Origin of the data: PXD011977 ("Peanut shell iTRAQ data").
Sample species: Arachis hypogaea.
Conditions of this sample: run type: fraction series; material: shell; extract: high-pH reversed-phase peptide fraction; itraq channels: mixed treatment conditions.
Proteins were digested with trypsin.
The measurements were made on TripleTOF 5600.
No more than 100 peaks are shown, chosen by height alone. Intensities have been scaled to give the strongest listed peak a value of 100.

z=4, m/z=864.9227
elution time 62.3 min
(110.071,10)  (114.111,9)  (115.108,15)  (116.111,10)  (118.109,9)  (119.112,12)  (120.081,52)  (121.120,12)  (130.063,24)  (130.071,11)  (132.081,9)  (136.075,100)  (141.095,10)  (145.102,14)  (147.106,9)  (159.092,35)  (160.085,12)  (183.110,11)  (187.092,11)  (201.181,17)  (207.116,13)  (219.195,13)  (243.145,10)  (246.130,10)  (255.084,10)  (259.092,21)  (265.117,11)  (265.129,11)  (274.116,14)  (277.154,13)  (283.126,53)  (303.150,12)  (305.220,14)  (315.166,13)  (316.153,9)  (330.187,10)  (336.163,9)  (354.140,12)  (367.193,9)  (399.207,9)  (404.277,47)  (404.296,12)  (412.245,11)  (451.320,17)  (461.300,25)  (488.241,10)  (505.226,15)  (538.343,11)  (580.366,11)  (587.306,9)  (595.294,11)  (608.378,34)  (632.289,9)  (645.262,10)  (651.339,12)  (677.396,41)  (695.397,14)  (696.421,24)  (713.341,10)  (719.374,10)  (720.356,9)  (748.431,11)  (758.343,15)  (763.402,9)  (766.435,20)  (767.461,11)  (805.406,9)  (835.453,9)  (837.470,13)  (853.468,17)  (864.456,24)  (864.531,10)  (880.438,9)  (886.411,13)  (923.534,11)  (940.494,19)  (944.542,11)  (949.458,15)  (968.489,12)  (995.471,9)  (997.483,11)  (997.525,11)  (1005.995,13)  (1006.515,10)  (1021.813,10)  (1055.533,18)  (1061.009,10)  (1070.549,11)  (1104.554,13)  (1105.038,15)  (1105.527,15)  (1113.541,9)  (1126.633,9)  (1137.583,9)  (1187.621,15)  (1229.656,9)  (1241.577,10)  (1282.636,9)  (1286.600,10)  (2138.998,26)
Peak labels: 283.126 [y2 +YT] | 404.277 [b1 +[iTRAQ8plex]-V] | 461.300 [b2 +G] | 608.378 [b3 +F] | 695.397 [b4 +S] | 766.435 [b5 +A] | 853.468 [b6 +S] | 940.494 [b7 +S] | 997.525 [b8 +G] | 949.458 [b15++] | 1005.995 [b16++ +L] | 2138.998 [b17 +Q] | 1113.541 [b18++ +S] | 265.117 [y2-H2O] | 677.396 [b4-H2O] | 748.431 [b5-H2O] | 835.453 [b6-H2O] | 997.483 [b16-NH3++] | 1061.009 [b17-H2O++] | 1104.554 [b18-H2O++] | 1105.038 [b18-NH3++] | 580.366 [a3] | 274.116 [int. SW] | 277.154 [int. LY] | 315.166 [int. SNL] | 354.140 [int. SHE] | 110.071 [Imm-H] | 136.075 [Imm-Y] | 159.092 [Imm-W] | 114.111 [tag reporter] | 115.108 [tag reporter] | 116.111 [tag reporter] | 118.109 [tag reporter] | 119.112 [tag reporter] | 121.120 [tag reporter]
Leading candidate: [iTRAQ8plex]-VGFSASSGQQYQSHELQSWSFTSNLLYT
How sure: high
Formula: C148[13C]7H226N39[15N]O50
Theoretical neutral mass: 3455.6577 Da
Matched intensity: 46%
Cleavages seen: 13 of 27
Protein: Legume lectin domain-containing protein (Ahy_A09g041438, A0A445BCR7)
Protein positions: 242-269
Species: Arachis hypogaea
Termini: one end was not made by the enzyme
Order taken from the database: Q9-E15, W19-L26, Y27-T28